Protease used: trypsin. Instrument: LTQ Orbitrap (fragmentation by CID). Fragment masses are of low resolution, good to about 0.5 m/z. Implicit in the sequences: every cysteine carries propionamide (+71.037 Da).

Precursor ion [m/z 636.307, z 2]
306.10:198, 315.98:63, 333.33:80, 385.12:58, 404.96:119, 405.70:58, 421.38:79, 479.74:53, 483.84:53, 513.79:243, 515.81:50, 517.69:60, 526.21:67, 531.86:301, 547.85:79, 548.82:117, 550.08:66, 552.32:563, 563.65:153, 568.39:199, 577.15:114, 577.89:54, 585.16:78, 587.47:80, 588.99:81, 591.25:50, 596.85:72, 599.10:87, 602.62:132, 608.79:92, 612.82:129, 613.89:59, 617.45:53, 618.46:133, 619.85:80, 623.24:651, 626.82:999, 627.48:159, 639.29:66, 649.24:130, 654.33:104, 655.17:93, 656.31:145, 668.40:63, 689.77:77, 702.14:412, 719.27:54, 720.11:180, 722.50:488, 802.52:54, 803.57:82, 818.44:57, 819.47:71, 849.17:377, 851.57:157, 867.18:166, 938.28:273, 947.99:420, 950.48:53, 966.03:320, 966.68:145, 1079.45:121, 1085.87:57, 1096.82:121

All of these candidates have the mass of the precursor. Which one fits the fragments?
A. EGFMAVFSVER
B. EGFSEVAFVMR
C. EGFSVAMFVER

Best fit: B
Matched fragment ions of the b and y series: 2 for A, 14 for B and 7 for C.

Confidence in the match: high
Annotated peaks: 306.10 -> y2 or a3; 315.98 -> b3-H2O; 404.96 -> y3; 550.08 -> b5; 552.32 -> y4; 623.24 -> y5; 626.82 -> p-H2O++; 649.24 -> b6; 702.14 -> b7-H2O; 720.11 -> b7; 722.50 -> y6; 851.57 -> y7; 867.18 -> b8; 938.28 -> y8; 1079.45 -> b10-H2O